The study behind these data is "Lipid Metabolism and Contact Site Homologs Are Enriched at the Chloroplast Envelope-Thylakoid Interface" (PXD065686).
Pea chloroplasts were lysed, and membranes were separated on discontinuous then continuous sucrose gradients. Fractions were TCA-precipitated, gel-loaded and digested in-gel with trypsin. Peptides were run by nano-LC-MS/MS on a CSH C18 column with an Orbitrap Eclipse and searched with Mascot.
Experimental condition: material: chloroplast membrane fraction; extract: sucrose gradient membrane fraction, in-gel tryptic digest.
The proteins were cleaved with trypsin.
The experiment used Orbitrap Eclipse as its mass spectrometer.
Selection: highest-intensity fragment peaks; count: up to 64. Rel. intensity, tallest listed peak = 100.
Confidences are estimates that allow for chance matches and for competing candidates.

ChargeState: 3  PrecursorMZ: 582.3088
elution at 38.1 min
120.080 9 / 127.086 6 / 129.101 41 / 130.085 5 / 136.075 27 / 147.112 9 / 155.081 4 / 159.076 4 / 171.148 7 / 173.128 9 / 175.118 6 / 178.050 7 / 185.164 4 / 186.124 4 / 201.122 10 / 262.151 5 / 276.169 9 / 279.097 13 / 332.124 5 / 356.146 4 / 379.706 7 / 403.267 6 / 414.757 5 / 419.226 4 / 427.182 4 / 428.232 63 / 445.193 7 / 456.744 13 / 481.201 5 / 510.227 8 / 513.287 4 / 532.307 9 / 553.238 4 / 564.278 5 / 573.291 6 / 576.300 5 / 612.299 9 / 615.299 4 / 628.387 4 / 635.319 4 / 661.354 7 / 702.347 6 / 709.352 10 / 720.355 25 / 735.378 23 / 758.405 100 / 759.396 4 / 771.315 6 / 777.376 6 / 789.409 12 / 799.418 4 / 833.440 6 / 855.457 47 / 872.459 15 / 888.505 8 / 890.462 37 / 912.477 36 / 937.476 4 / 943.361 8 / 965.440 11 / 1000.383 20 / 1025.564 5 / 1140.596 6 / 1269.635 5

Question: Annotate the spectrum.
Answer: y7 758.405 | y8++ 428.232 | y8 855.457 | y1-H2O 129.101 | b8 890.462 | y9 912.477 | b6 720.355 | y14++ 735.378 | b8-H2O 872.459 | y9++ 456.744 | int(TV) 201.122 | y5 532.307 | immonium F 120.080 | int(TV-CO) 173.128 | y1 147.112 | int(PEEAGK) 612.299 | b2 276.169 | y6 661.354 | y7++ 379.706 | int(TVED) 445.193 | b7 833.440 | int(GP-CO) 127.086 | b6-H2O 702.347 | y11 1140.596 | y4 403.267 | precursor-H2O+++ 576.300 | y1-NH3 130.085 | y10 1025.564 | y12 1269.635 | y15++ 799.418 | int(PEEA) 427.182 | y12++ 635.319 | int(GP) 155.081 | int(GK) 186.124 | y10++ 513.287 | y8-H2O++ 419.226 | int(PEE) 356.146

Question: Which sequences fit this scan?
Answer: FKTVEDLGPPEEAGKK, 99%

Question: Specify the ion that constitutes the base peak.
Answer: For m/z 758.405, the assignment is y7: the last 7 residues (PEEAGKK), charge 1+.